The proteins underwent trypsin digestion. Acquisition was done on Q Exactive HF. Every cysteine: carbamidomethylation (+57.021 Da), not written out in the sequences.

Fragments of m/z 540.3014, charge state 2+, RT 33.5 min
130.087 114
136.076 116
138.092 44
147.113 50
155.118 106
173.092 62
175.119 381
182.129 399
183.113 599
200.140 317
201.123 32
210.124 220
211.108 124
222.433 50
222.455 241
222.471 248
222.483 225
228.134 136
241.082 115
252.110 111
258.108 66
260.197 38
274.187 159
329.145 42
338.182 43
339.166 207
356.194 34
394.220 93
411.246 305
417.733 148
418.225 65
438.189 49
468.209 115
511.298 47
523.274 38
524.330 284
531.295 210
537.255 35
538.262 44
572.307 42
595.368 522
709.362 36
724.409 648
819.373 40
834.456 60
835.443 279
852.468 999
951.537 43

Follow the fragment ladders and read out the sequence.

With m/z 540.3014 and charge 2+, the precursor has a neutral mass of 1078.588 Da.

In the y series, reading runs from the C-terminus and begins at water plus a proton (19.018):
y1 175.119: +156.101 = R
y2 274.187: +99.068 = V
y3 411.246: +137.059 = H
y4 524.330: +113.084 = L/I
y5 595.368: +71.038 = A
y6 724.409: +129.041 = E
y7 852.468: +128.059 = Q
y8 951.537: +99.069 = V
Whole peptide (MH+) minus the last y ion: 128.06 = Q

Here is the b series, read from the N-terminus and starting from a proton (1.007):
b2 228.134: +227.127 = a gap, perhaps A + R, or L/I + N, or Q + V
b3 356.194: +128.060 = Q

Match: QVQEALHVR, calculated mass 1078.588 Da. The mass differences alone cannot distinguish L from I.

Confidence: 99%
Interpreted peaks: 175.119 is y1 | 200.140 is a2 | 210.124 is b2-H2O | 211.108 is b2-NH3 | 228.134 is b2 | 258.108 is int QE | 274.187 is y2 | 329.145 is int QEA | 338.182 is b3-H2O | 339.166 is b3-NH3 | 356.194 is b3 | 394.220 is y3-NH3 | 411.246 is y3 | 417.733 is y7-H2O++ | 418.225 is y7-NH3++ | 468.209 is b4-NH3 | 524.330 is y4 | 531.295 is parent-H2O++ | 538.262 is b5-H2O | 595.368 is y5 | 724.409 is y6 | 834.456 is y7-H2O | 835.443 is y7-NH3 | 852.468 is y7 | 951.537 is y8